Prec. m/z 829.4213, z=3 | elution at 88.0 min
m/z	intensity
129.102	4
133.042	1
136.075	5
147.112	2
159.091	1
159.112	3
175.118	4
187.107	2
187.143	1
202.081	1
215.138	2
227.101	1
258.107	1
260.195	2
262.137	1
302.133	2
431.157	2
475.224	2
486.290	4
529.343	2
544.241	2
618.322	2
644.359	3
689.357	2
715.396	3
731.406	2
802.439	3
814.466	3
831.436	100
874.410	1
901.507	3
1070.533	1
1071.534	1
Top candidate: SVDVTEKDPVTLEC(cam)VVAGTPELK
Probability: 0.90
Could also be: none
Elemental formula: C107H180N26O39S
Precursor error: -8.1 ppm
Cleavages seen: 10 of 22
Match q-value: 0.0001
Fragment matches:
129.102	4	y1-H2O
133.042	1	immonium C(cam)
136.075	5	unknown
147.112	2	y1
159.091	1	unknown
159.112	3	a2
175.118	4	unknown
187.107	2	b2
187.143	1	unknown
202.081	1	unknown
215.138	2	unknown
227.101	1	unknown
258.107	1	unknown
260.195	2	y2
262.137	1	unknown
302.133	2	b3
431.157	2	unknown
475.224	2	unknown
486.290	4	y4
529.343	2	unknown
544.241	2	unknown
618.322	2	unknown
644.359	3	y6
689.357	2	unknown
715.396	3	y7
731.406	2	unknown
802.439	3	unknown
814.466	3	y8
831.436	100	unknown
874.410	1	b8
901.507	3	unknown
1070.533	1	b10
1071.534	1	b10 isotope

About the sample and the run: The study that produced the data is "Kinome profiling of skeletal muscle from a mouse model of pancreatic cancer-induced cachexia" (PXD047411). The biological source of the sample is Mus musculus. Experimental condition: strain: C57BL/6J; material: quadriceps muscle; extract: multiplexed kinase inhibitor bead enrichment. Protein cleavage by trypsin. The instrument in this experiment was Q Exactive HF; ions were fragmented by HCD.